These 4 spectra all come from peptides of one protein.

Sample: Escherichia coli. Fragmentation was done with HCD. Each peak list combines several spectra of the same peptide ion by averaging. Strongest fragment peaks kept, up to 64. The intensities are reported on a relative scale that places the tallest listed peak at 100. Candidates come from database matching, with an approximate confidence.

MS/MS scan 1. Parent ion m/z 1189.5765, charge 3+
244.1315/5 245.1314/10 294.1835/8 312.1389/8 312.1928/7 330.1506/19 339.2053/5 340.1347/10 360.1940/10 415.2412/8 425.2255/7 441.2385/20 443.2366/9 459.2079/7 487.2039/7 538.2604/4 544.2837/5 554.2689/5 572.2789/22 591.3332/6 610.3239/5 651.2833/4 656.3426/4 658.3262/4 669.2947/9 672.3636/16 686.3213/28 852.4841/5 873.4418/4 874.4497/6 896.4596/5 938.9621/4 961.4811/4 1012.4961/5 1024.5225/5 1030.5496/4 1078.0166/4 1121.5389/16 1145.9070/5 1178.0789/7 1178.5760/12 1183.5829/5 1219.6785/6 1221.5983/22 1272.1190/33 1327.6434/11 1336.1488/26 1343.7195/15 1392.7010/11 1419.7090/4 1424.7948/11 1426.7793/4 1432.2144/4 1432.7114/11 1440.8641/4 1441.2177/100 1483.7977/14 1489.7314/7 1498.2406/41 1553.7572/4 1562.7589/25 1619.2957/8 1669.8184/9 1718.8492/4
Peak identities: 591.3332 is y5, 874.4497 is y8, 1030.5496 is y9, 1343.7195 is y12, 672.3636 is y12 2+, 873.4418 is y15 2+, 938.9621 is y16 2+, 1012.4961 is y17 2+, 1078.0166 is y18 2+, 1121.5389 is y19 2+, 1178.0789 is y20 2+, 1221.5983 is y21 2+, 1272.1190 is y22 2+, 1336.1488 is y23 2+, 1392.7010 is y24 2+, 1441.2177 is y25 2+, 1498.2406 is y26 2+, 1562.7589 is y27 2+, 1619.2957 is y28 2+, 1669.8184 is y29 2+, 1145.9070 is y30 3+, 330.1506 is b3, 443.2366 is b4, 572.2789 is b5, 686.3213 is b6, 896.4596 is b8, 1024.5225 is b9, 1327.6434 is y23-NH3 2+, 1432.2144 is y25-H2O 2+, 1432.7114 is y25-NH3 2+, 1489.7314 is y26-NH3 2+, 1553.7572 is y27-H2O 2+, 312.1389 is b3-H2O, 425.2255 is b4-H2O, 554.2689 is b5-H2O, 669.2947 is b6-NH3, 415.2412 is a4, 544.2837 is a5, 658.3262 is a6, 1183.5829 is precursor-H2O 3+, 294.1835 is PTL-H2O internal, 312.1928 is PTL internal, 339.2053 is PIQ internal, 441.2385 is PTLE internal, 1178.5760 is y20 2+ M+1
Interpretation: MPTLENPIQTSISMFMWTDAIERGPEMTALR [0.99]

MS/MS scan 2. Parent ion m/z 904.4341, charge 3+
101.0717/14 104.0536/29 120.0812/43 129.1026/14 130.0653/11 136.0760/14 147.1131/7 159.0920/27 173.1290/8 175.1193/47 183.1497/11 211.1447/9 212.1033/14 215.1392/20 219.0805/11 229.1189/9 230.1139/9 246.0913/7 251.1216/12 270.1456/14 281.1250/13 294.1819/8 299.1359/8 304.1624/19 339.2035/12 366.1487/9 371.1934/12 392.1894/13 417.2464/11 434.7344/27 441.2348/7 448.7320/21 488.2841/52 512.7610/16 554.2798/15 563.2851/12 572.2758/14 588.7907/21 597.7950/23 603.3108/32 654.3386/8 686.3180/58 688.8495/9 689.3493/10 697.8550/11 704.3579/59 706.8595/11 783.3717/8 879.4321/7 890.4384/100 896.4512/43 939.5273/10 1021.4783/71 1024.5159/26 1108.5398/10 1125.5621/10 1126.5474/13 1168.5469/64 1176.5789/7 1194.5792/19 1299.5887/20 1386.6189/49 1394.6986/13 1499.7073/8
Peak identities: 175.1193 is y1, 304.1624 is y2, 417.2464 is y3, 488.2841 is y4, 603.3108 is y5, 704.3579 is y6, 890.4384 is y7, 1021.4783 is y8, 1168.5469 is y9, 1299.5887 is y10, 1386.6189 is y11, 1499.7073 is y12, 572.2758 is b5, 686.3180 is b6, 783.3717 is b7, 896.4512 is b8, 1024.5159 is b9, 1125.5621 is b10, 879.4321 is b8-NH3, 1108.5398 is b10-NH3, 1194.5792 is b11-H2O, 1394.6986 is b13-H2O, 183.1497 is PI-CO internal, 211.1447 is PI internal, 212.1033 is NP internal, 215.1392 is TL internal, 219.0805 is SM internal, 230.1139 is QT internal, 339.2035 is PIQ internal, 366.1487 is SMF internal, 441.2348 is PTLE internal, 101.0717 is immonium Q, 104.0536 is immonium M, 120.0812 is immonium F, 159.0920 is immonium W, 1126.5474 is b10 M+1
Interpretation: MPTLENPIQTSISMFMWTDAIER [0.95]; PMTLENPIQTSISMFMWTDAIER [0.05]

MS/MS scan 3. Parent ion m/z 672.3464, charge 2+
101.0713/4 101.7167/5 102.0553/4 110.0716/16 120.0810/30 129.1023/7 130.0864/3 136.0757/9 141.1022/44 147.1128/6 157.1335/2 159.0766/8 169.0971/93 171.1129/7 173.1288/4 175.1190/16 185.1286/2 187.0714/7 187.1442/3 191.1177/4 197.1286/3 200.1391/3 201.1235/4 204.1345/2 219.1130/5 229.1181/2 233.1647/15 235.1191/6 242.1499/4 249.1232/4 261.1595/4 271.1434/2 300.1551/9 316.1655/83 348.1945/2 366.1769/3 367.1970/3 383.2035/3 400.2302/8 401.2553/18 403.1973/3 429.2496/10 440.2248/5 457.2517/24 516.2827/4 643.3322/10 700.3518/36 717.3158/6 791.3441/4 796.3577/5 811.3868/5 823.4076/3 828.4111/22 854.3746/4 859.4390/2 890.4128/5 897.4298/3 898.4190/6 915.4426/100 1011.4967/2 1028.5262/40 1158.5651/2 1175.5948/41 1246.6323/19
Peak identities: 175.1190 is y1, 400.2302 is y3, 457.2517 is y4, 643.3322 is y5, 700.3518 is y6, 828.4111 is y7, 915.4426 is y8, 1028.5262 is y9, 1175.5948 is y10, 1246.6323 is y11, 169.0971 is b2, 316.1655 is b3, 429.2496 is b4, 516.2827 is b5, 383.2035 is y3-NH3, 440.2248 is y4-NH3, 811.3868 is y7-NH3, 897.4298 is y8-H2O, 898.4190 is y8-NH3, 1011.4967 is y9-NH3, 1158.5651 is y10-NH3, 141.1022 is a2, 401.2553 is a4, 173.1288 is IS-CO internal, 191.1177 is AF-CO internal, 201.1235 is IS internal, 219.1130 is AF internal, 233.1647 is FI-CO internal, 261.1595 is FI internal, 348.1945 is FIS internal, 101.0713 is immonium Q, 120.0810 is immonium F
Interpretation: PAFISQGWGPQR [0.99]

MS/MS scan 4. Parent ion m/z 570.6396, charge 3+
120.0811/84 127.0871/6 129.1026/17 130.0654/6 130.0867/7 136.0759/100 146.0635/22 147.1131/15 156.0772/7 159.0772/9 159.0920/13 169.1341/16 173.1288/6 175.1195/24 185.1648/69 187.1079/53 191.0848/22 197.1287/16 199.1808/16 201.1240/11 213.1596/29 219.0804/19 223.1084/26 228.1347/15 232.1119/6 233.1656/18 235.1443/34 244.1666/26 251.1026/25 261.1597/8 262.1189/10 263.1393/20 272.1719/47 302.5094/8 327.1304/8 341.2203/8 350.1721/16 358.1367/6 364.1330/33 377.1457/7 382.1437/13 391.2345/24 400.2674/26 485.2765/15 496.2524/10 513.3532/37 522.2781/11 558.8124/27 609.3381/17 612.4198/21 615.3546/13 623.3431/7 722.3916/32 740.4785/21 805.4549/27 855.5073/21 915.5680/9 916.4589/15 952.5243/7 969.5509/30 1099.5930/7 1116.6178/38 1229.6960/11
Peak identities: 175.1195 is y1, 272.1719 is y2, 400.2674 is y3, 513.3532 is y4, 612.4198 is y5, 740.4785 is y6, 855.5073 is y7, 969.5509 is y8, 485.2765 is y8 2+, 1116.6178 is y9, 558.8124 is y9 2+, 1229.6960 is y10, 615.3546 is y10 2+, 219.0804 is b2, 382.1437 is b3, 952.5243 is y8-NH3, 1099.5930 is y9-NH3, 364.1330 is b3-H2O, 191.0848 is a2, 185.1648 is VI-CO internal, 213.1596 is VI internal, 223.1084 is SY-CO internal, 228.1347 is QV internal, 233.1656 is IF-CO internal, 235.1443 is YV-CO internal, 251.1026 is SY internal, 261.1597 is IF internal, 262.1189 is FN internal, 263.1393 is YV internal, 341.2203 is QVI internal, 350.1721 is SYV internal, 358.1367 is NDQ internal, 377.1457 is FND internal, 120.0811 is immonium F, 136.0759 is immonium Y
Interpretation: MSYVIFNDQVIKPR [0.99]

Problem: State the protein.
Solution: Dimethyl sulfoxide reductase DmsA (dmsA, P18775).

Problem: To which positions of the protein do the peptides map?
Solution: PAFISQGWGPQR (379-390), MPTLENPIQTSISMFMWTDAIER (432-454), MPTLENPIQTSISMFMWTDAIERGPEMTALR (432-462), MSYVIFNDQVIKPR (547-560).

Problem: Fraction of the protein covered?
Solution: 57 of 814 residues (7%).